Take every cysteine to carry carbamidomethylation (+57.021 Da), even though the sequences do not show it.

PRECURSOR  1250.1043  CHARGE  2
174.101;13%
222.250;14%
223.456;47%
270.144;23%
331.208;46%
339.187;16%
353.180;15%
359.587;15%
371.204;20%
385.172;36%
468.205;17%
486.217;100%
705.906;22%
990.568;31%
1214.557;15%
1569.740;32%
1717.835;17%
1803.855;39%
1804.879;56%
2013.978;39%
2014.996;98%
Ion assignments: 331.21: y3; 990.57: y9; 1569.74: y14; 1803.86: y16; 2013.98: y18; 270.14: b3; 486.22: b5; 353.18: b4-H2O; 468.21: b5-H2O; 385.17: internal PATD
Proposed peptide: TPATDPISFDFDSDGNIYLVGVR (0.90)
Formula: C112H167N27O38 | Cleavages seen: 6 of 22 | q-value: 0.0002 | Protein match: Putative streptogramin lyase (NVIE_003330, A0A060HCR5) | Order not shown by the fragments: T1-A3, T4-D5, P6-I7, S8-F9, D10-D14, G15-V20, G21-R23

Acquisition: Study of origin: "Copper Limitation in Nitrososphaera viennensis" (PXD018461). The sample originates from Nitrososphaera viennensis EN76. The study examines how the soil ammonia-oxidizing archaeon Nitrososphaera viennensis responds to copper limitation induced by the chelator TETA. Transcriptomics compared copper-limited and copper-replete cultures. Proteomics covered only two copper-limited cultures harvested on day 13, with no control proteomes. Protease for the digest: trypsin. Acquisition was done on Q Exactive Plus. Fragments with a clear isotope pattern were recalculated as singly charged ions.